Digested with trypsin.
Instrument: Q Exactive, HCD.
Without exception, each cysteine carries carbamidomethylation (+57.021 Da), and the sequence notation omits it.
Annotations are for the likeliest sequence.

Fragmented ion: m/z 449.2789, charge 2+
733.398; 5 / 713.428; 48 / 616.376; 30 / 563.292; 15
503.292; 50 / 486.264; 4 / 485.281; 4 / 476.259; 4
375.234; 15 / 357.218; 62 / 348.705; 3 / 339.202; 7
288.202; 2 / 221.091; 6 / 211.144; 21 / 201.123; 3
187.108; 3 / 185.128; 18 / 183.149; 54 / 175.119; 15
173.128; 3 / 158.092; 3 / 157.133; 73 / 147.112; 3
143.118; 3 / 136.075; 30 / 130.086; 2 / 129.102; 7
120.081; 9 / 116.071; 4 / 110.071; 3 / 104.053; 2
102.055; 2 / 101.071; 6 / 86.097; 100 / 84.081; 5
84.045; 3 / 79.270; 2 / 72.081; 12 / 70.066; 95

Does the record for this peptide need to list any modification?
None.

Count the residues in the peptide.
Residues: 8.

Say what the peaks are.
- 175.119: y1 +R
- 288.202: y2 +I
- 375.234: y3 +S
- 503.292: y4 +Q
- 616.376: y5 +L
- 713.428: y6 +P
- 357.218: y6(2+)
- 185.128: b2 +AL
- 158.092: y1-NH3
- 485.281: y4-H2O
- 486.264: y4-NH3
- 348.705: y6-NH3(2+)
- 157.133: a2
- 173.128: int. SI-CO
- 183.149: int. LP-CO
- 201.123: int. SI
- 211.144: int. LP
- 339.202: int. PLQ
- 70.066: imm(P)
- 84.045: imm(Q-NH3)
- 86.097: imm(L/I)
- 101.071: imm(Q)

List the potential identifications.
ALPLQSIR
P(correct): 0.99

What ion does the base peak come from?
Ion imm(L/I) is the peak at m/z 86.097: the immonium ion of leucine or isoleucine.

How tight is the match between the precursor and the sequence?
The deviation from the calculated m/z of 449.2795 is -1.2 ppm.

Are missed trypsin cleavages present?
It has none.

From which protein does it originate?
Histidinol-phosphate aminotransferase (hisC, A3DD16, Acetivibrio thermocellus), residues 160 to 167.